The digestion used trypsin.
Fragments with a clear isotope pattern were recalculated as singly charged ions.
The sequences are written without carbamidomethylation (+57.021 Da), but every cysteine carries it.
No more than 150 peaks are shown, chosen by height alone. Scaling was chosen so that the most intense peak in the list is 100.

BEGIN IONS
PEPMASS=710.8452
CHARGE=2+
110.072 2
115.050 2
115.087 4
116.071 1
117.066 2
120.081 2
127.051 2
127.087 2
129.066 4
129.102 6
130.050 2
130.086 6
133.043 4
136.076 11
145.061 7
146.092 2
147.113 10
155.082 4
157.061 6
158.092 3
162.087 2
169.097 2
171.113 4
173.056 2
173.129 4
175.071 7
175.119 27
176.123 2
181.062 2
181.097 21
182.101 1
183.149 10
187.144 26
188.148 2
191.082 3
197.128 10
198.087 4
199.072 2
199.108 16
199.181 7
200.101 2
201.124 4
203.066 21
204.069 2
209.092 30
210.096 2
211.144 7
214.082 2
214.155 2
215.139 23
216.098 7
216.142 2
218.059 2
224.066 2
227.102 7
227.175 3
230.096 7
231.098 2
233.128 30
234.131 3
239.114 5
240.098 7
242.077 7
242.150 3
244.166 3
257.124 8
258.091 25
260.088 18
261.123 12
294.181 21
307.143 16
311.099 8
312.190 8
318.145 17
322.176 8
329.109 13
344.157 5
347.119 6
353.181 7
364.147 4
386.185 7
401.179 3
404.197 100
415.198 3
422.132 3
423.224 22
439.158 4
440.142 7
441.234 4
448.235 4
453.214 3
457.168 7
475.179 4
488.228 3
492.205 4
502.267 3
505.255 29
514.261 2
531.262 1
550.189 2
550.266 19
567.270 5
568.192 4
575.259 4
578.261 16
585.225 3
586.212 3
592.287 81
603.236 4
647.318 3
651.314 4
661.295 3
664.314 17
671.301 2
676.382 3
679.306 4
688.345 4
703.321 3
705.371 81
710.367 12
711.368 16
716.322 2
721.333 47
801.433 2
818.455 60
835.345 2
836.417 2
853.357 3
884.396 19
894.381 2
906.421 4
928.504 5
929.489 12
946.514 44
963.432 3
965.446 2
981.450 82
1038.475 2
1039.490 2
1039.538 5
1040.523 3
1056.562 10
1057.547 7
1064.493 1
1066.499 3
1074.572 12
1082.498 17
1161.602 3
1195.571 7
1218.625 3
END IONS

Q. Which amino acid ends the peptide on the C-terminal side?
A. Arginine, written R.

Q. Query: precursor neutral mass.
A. 1419.676 Da, obtained as 2 × (m/z − 1.00728).

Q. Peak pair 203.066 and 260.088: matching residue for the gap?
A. The gap comes to 57.022. The residue that fits is glycine (G), residue mass 57.021.

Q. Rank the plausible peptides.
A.
1) SDGSQQLLSGCLR	99%

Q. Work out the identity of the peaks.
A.
ion	m/z
y5	592.287
y6	705.371
y7	818.455
y8	946.514
y4	505.255
y1	175.119
b2	203.066
b3	260.088
b4-H2O	329.109
y8-NH3	929.489
y9	1074.572
y9-H2O	1056.562
b5-H2O	457.168
b3-H2O	242.077
y9-NH3	1057.547
a2	175.071
b4	347.119
int SQQ	344.157
y8-H2O	928.504
b5	475.179
y5-NH3	575.259
y3	448.235
y6-NH3	688.345
imm. C(cam)	133.043
b6	603.236
int GSQQ	401.179
y11	1218.625
y1-NH3	158.092
b6-NH3	586.212
y10	1161.602
y4-NH3	488.228
b6-H2O	585.225
y7-NH3	801.433
b7	716.322
y1 13C	176.123
b2 13C	204.069